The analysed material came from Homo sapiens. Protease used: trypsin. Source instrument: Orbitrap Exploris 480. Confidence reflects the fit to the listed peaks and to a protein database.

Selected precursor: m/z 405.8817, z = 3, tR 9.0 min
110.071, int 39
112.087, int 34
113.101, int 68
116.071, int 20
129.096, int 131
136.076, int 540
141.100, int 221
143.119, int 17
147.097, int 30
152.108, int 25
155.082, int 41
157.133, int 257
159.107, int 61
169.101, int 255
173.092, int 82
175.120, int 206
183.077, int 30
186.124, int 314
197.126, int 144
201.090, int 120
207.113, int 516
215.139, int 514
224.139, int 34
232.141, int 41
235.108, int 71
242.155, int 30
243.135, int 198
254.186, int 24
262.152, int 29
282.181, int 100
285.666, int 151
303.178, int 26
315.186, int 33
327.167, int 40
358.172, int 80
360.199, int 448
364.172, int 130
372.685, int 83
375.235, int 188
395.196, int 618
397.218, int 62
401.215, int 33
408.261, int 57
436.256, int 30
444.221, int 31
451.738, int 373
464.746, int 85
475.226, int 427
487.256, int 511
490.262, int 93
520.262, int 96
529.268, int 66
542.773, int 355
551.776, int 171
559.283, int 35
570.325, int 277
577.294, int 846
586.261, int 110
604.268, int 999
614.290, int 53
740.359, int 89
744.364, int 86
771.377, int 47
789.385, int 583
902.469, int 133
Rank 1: LEALK(cm)ENGGAR (confidence 75%)
Observed mass: 1214.623 Da
Ions assigned: imm R-NH3 (112.087), y1 (175.120), a2 (215.139), b2 (243.135), y3 (303.178), y4 (360.199), y7²⁺ (395.196), y8²⁺ (451.738), y9²⁺ (487.256), y10-H2O²⁺ (542.773), y10²⁺ (551.776), y6-NH3 (586.261), y7-H2O (771.377), y7 (789.385), y8 (902.469)